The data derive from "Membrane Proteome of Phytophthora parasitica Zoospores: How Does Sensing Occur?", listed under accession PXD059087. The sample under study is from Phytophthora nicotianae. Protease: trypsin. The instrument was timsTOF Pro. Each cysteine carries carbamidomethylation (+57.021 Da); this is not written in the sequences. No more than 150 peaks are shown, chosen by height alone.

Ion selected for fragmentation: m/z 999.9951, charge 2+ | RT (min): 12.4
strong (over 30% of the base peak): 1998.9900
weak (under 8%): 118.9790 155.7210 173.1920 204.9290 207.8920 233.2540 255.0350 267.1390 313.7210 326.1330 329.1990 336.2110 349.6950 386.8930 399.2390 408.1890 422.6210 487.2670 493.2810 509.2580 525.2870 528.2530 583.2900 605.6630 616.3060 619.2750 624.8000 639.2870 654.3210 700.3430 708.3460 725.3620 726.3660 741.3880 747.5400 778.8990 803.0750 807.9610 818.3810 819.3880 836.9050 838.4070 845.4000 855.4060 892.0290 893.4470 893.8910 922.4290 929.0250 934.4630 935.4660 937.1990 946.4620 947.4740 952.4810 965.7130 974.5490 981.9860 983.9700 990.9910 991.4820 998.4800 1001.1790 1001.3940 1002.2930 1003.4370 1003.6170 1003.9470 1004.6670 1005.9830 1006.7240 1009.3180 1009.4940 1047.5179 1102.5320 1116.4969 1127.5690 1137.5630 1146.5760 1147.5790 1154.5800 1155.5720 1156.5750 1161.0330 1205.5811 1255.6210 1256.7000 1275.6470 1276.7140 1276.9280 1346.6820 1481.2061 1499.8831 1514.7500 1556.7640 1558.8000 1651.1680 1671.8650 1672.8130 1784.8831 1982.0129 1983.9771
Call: LTGGNPNAQVTTTQEGTPGR
Probability correct: 90%
PTMs: none | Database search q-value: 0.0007 | Order not shown by the fragments: L1-T2, G3-N5, P6-N7, G16-T17, P18-R20
Labelled peaks:
prec+	1998.9900
y9+	946.4620
b10+	952.4810
y3+	329.1990
y18+	1784.8831
y10+	1047.5179
y8+	845.4000
b8-NH3+	708.3460
y15++	778.8990
b8+	725.3620
b7+	654.3210
y5+	487.2670
y11+	1146.5760
y11+ M+1	1147.5790
y17-H2O++	855.4060
b12-NH3+	1137.5630
prec-H2O++	990.9910
b10-H2O+	934.4630
y15+	1556.7640
b13+	1255.6210
b12+	1154.5800
b10-H2O+ M+1	935.4660
y6+	616.3060
b8+ M+1	726.3660